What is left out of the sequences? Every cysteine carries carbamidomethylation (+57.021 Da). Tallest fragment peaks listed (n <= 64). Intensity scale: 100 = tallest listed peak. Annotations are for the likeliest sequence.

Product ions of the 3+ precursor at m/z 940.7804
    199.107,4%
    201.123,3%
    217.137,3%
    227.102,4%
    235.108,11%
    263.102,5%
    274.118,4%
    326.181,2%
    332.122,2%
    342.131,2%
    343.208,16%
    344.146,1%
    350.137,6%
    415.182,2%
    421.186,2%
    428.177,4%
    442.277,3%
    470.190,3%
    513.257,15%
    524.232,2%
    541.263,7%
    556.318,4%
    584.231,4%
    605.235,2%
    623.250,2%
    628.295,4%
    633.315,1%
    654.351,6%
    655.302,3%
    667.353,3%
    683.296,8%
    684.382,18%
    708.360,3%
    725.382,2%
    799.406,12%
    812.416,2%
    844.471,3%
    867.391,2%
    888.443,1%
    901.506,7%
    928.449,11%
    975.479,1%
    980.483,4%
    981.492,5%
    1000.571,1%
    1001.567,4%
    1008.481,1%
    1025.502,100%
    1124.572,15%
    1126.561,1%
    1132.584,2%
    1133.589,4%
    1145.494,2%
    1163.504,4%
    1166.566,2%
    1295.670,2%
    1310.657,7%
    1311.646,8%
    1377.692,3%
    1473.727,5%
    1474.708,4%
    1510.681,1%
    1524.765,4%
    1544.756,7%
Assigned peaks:
199.107	internal PT
227.102	internal PE
235.108	a2
263.102	b2
274.118	internal SW
326.181	y3-NH3
332.122	b3-H2O
342.131	internal PED
343.208	y3
350.137	b3
421.186	internal FSW
428.177	internal PTDN
442.277	y4
470.190	internal PEDQ
513.257	y9^2
541.263	internal PTDNL
556.318	y5
584.231	internal PEDQN
605.235	b5-H2O
623.250	b5
654.351	internal PTDNLI
667.353	y6-NH3
684.382	y6
799.406	y7
928.449	y8
1008.481	y9-NH3
1025.502	y9
1124.572	y10
1145.494	b10-H2O
1163.504	b10
1310.657	y11
1473.727	y12
1510.681	b13
1544.756	y13
Peptide: DFSWSPTDNLIAYWVPEDQNVPAR 0.99
Chemical formula: C129H182N32O40
Calculated mass: 2819.3191 Da
Precursor mass error: +0.1 ppm
Matched intensity: 76%
Measured neutral mass: 2819.319 Da
Residues the ladder does not order: D1-F2, W4-S5, P6-L10, P22-R24

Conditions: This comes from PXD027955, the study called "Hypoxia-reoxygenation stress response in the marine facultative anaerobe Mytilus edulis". The specimen is from Mytilus edulis. Sample details: material: digestive gland mitochondria; extract: phosphoprotein enrichment; treatment: normoxic control. The protease here was trypsin. What were the spectra measured on? Q Exactive.